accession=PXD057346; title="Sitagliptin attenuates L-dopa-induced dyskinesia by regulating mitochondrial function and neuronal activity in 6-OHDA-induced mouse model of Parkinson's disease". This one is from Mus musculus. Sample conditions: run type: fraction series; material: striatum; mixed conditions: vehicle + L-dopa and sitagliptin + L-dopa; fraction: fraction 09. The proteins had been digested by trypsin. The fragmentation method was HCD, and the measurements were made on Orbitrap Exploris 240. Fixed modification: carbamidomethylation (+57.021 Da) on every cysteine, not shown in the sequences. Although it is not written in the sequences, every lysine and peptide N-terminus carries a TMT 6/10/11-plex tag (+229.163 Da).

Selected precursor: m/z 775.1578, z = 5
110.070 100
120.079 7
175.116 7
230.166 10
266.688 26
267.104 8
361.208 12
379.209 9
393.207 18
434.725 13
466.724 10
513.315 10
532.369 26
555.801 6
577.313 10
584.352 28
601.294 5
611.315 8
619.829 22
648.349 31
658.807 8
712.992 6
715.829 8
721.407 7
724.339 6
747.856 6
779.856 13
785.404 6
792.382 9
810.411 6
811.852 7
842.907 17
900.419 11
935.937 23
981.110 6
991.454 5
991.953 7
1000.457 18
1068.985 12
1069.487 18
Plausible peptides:
1. M[Oxidation]TVAHM[Oxidation]WFDNQIHEADTTEDQSGATFDKR, 99%
Molecular formula: C160[13C]8H253N43[15N]2O56S2 | Calculated monoisotopic mass: 3870.7983 Da | Intensity explained: 84% | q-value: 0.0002 | Organism: Mus musculus
Assignments:
- 110.070: H immonium
- 120.079: F immonium
- 175.116: y1
- 230.166: whole tag
- 266.688: y2²⁺
- 267.104: internal HE
- 393.207: b5²⁺
- 466.724: b6²⁺
- 513.315: b3-CH4SO
- 532.369: y2
- 555.801: y8²⁺
- 577.313: b3
- 584.352: b4-CH4SO
- 611.315: y9-NH3²⁺
- 619.829: y9²⁺
- 648.349: b4
- 712.992: y17³⁺
- 721.407: b5-CH4SO
- 785.404: b5
- 792.382: y12²⁺
- 811.852: b11²⁺
- 842.907: y13²⁺
- 900.419: y14²⁺
- 935.937: y15²⁺
- 991.454: y16-H2O²⁺
- 991.953: y16-NH3²⁺
- 1000.457: y16²⁺
- 1068.985: y17²⁺
- 1069.487: y17²⁺ isotope